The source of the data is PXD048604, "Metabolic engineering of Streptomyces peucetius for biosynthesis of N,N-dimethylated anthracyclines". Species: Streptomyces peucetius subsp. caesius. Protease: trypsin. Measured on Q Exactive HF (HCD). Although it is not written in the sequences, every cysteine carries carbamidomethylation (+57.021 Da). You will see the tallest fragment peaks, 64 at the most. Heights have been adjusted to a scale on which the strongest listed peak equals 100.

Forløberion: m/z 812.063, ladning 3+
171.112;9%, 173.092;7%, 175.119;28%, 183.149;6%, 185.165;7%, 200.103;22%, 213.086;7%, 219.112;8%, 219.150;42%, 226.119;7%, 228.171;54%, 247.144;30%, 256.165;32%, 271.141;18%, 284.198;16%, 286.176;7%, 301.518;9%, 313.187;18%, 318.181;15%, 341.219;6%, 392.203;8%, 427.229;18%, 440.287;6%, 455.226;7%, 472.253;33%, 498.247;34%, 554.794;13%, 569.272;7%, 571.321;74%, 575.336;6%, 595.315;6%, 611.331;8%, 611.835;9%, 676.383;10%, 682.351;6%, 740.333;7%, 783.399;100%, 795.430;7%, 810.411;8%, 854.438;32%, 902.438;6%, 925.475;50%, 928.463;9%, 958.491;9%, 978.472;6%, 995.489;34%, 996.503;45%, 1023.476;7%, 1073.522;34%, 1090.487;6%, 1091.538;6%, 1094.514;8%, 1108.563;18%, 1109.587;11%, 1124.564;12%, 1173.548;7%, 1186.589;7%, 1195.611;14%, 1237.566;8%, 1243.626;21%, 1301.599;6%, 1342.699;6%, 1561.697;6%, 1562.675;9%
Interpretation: VFAAGADIKEMQNMDHTAMVVR
Confidence in the match: very likely
Modifications: none
Elemental formula: C103H168N30O32S3
Theoretical neutral mass: 2433.1603 Da
Explained intensity: 19%
Backbone bonds with an ion: 10 of 21
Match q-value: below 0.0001
Residues the ladder does not order: V1-F2, G5-K9, E10-M11, N13-M14, D15-H16, A18-V21
Annotation: y1 +R (175.119) | y5 (575.336) | y6 +T (676.383) | y8 +DH (928.463) | y10 +NM (1173.548) | y11 +Q (1301.599) | y13 +EM (1561.697) | y18++ (1023.476) | y20++ +AA (1094.514) | b2 +VF (247.144) | b3 +A (318.181) | y7-H2O (795.430) | b12-H2O (1243.626) | a2 (219.150)